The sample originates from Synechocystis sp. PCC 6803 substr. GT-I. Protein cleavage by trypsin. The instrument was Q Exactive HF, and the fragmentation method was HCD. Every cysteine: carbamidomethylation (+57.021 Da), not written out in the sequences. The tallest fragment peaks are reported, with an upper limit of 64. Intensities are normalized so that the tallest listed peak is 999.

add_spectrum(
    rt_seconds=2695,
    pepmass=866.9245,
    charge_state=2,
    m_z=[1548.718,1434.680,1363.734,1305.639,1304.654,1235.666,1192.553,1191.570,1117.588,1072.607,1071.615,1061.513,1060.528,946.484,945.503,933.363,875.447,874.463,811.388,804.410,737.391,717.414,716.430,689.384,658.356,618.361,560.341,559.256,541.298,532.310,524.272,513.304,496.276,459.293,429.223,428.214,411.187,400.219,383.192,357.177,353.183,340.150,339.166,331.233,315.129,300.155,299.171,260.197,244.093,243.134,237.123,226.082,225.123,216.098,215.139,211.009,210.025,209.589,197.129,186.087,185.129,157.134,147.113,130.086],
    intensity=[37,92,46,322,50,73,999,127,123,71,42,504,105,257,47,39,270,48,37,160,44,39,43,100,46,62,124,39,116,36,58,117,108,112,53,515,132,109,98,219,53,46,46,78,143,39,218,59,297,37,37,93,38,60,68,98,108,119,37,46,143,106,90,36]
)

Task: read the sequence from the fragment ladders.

Neutral precursor mass: 1731.834 Da, from m/z 866.9245 at charge 2+.

y ladder, starting at 19.018 for water plus a proton, read from the C-terminus:
y1 147.113: +128.095 = K
y2 260.197: +113.084 = L/I
y3 331.233: +71.036 = A
y? 459.293: +128.060 = a gap (could be Q, or A + G, in either order)
y? 560.341: +101.048 = T
y? 689.384: +129.043 = E
y? 804.410: +115.026 = a gap consistent with D
y? 875.447: +71.037 = A
y? 946.484: +71.037 = A
y? 1061.513: +115.029 = D
y? 1192.553: +131.040 = M
y? 1305.639: +113.086 = L/I
y? 1434.680: +129.041 = E
y? 1548.718: +114.038 = N
Step from the last y ion to MH+: 184.12 = a gap (could be A + L/I, in either order)

b ions in order from the N-terminus, measured from a proton (1.007):
b2 185.129: +184.122 = a gap (could be A + L/I, in either order)
b3 299.171: +114.042 = N
b4 428.214: +129.043 = E
b5 541.298: +113.084 = L/I

These steps get as far as (184.122 Da)NELMDAA(115.026 Da)ET(128.060 Da)ALK, leaving the gaps open. L = Leu or Ile.

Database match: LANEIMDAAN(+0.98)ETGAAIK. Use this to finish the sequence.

184.122: LA, 184.121 by calculation
115.026: N(+0.98), 115.027 by calculation
128.060: GA, 128.059 by calculation
Total: 1731.835 Da calculated, 1731.834 Da from the precursor.

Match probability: 99%
Fragment matches: 130.09 is y1-NH3, 147.11 is y1, 157.13 is a2, 185.13 is b2, 186.09 is int(AN), 215.14 is int(EI-CO), 216.10 is int(NE-CO), 225.12 is int(EI-H2O), 226.08 is int(NE-H2O), 243.13 is int(EI), 244.09 is int(NE), 260.20 is y2, 299.17 is b3, 315.13 is int(ANE), 331.23 is y3, 339.17 is int(NEI-H2O), 357.18 is int(NEI), 400.22 is a4, 411.19 is b4-NH3, 428.21 is b4, 429.22 is y9-H2O²⁺, 459.29 is y5, 513.30 is a5, 524.27 is b5-NH3, 541.30 is b5, 560.34 is y6, 689.38 is y7, 804.41 is y8, 875.45 is y9, 946.48 is y10, 1061.51 is y11, 1192.55 is y12, 1305.64 is y13, 1434.68 is y14, 1548.72 is y15